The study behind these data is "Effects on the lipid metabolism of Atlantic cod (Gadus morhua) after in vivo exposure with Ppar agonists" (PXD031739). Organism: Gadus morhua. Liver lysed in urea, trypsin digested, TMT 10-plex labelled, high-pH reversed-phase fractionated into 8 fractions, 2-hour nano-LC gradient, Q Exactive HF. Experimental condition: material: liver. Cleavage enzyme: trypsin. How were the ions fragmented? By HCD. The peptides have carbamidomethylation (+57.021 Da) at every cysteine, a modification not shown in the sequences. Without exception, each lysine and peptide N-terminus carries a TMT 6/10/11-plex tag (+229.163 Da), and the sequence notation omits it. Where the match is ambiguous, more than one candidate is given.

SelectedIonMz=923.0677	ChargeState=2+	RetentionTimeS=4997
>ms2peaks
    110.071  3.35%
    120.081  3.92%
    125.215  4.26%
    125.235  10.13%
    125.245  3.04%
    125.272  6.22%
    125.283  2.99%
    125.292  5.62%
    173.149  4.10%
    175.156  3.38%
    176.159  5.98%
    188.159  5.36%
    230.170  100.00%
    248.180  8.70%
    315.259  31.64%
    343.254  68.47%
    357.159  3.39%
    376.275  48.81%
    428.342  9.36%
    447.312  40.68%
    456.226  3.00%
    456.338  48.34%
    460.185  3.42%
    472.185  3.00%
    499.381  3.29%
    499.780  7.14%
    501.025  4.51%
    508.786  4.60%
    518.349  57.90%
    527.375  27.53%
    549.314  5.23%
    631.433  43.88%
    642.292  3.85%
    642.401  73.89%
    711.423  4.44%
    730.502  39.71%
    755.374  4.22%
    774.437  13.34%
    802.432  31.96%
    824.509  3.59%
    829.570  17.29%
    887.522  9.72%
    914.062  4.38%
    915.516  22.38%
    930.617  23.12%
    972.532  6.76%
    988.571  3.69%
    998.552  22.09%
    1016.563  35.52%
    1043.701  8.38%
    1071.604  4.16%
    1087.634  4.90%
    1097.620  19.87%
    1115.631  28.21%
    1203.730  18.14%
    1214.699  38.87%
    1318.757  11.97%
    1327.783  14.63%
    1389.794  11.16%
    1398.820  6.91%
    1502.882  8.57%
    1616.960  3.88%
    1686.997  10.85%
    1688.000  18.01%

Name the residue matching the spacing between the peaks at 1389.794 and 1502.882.
With a residue mass of 113.084, leucine or isoleucine (L/I) matches the gap of 113.088.

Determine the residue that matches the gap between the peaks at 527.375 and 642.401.
The peaks are 115.026 apart, matching aspartate (D) with residue mass 115.027.

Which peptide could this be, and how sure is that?
LLADCLTVVIAAK
ID confidence: 0.99

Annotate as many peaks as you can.
376.275 is y1, 447.312 is y2, 518.349 is y3, 631.433 is y4, 730.502 is y5, 829.570 is y6, 930.617 is y7, 1043.701 is y8, 1203.730 is y9, 1318.757 is y10, 1389.794 is y11, 1502.882 is y12, 343.254 is b1, 456.338 is b2, 527.375 is b3, 642.401 is b4, 802.432 is b5, 915.516 is b6, 1016.563 is b7, 1115.631 is b8, 1214.699 is b9, 1327.783 is b10, 1398.820 is b11, 998.552 is b7-H2O, 1097.620 is b8-H2O, 315.259 is a1, 428.342 is a2, 499.381 is a3, 774.437 is a5, 887.522 is a6, 988.571 is a7, 1087.634 is a8, 914.062 is prec-H2O++, 460.185 is int. LADC, 230.170 is cleaved tag

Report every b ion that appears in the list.
b1, b2, b3, b4, b5, b6, b7, b8, b9, b10 and b11.

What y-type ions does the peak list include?
y1, y2, y3, y4, y5, y6, y7, y8, y9, y10, y11 and y12.

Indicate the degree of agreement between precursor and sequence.
m/z calculated: 923.0678. Resulting error: -0.1 ppm.

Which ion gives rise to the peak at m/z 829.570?
At m/z 829.570: y6, corresponding to the last 6 residues (VVIAAK), charge 1+.